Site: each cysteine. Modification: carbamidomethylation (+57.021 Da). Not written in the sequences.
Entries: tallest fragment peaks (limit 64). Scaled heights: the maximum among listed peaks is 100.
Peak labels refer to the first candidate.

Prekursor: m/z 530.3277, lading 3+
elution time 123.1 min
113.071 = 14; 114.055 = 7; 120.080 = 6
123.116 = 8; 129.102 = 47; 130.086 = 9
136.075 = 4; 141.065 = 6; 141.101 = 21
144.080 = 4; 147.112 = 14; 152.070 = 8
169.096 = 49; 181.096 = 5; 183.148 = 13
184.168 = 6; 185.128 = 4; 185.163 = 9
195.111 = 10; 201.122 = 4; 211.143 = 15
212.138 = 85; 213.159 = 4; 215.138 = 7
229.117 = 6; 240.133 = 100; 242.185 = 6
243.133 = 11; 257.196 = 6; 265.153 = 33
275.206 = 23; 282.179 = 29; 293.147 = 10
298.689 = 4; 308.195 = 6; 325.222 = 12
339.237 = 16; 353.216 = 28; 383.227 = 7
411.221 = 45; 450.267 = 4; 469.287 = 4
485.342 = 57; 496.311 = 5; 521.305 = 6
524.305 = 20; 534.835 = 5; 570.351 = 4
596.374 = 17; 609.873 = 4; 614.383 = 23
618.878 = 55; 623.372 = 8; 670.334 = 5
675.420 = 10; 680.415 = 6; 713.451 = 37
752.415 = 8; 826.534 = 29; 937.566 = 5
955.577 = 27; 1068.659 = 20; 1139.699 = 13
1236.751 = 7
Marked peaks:
147.112 → y_1
275.206 → y_2
485.342 → y_4
614.383 → y_5
713.451 → y_6
826.534 → y_7
955.577 → y_8
1068.659 → y_9
534.835 → y_9(2+)
1139.699 → y_10
570.351 → y_10(2+)
1236.751 → y_11
618.878 → y_11(2+)
675.420 → y_12(2+)
141.065 → b_1
240.133 → b_2
353.216 → b_3
450.267 → b_4
521.305 → b_5
129.102 → y_1-H2O
130.086 → y_1-NH3
257.196 → y_2-H2O
596.374 → y_5-H2O
298.689 → y_5-H2O(2+)
937.566 → y_8-H2O
469.287 → y_8-H2O(2+)
609.873 → y_11-H2O(2+)
113.071 → a_1
212.138 → a_2
325.222 → a_3
141.101 → int PA-CO
169.096 → int PA
183.148 → int IP-CO
185.128 → int AL
185.163 → int VI-CO
201.122 → int VE-CO
211.143 → int IP
213.159 → int VI
215.138 → int LE-CO
229.117 → int VE
242.185 → int IK
243.133 → int LE
282.179 → int IPA
339.237 → int PIK
411.221 → int PALE
524.305 → int PALEL
623.372 → int PALELV
Suggested sequence: (+26.02)-NVIPALELVEPIKK
Est. probability: 0.90
PTMs: an acetaldehyde adduct on the N-terminus; Theoretical neutral mass: 1587.9600 Da; Cleavages seen: 12 of 13; Protein match: Prosaposin (PSAP, P07602); Protein positions: 291-304; Observed mass: 1587.961 Da; Order not fixed by the main ion series: P11-I12

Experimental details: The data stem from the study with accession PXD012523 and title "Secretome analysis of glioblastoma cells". The sample analysed here came from Homo sapiens. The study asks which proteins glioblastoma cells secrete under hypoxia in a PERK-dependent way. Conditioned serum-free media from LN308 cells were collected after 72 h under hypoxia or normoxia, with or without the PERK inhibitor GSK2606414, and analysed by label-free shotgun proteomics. Sample details: strain: LN308 glioblastoma cell line; material: conditioned medium (secretome); medium: serum-free DMEM; extract: ethanol-precipitated proteins, tryptic digest. Protein digestion was performed with trypsin. Peptides were fragmented with HCD and the spectra were recorded on Q Exactive.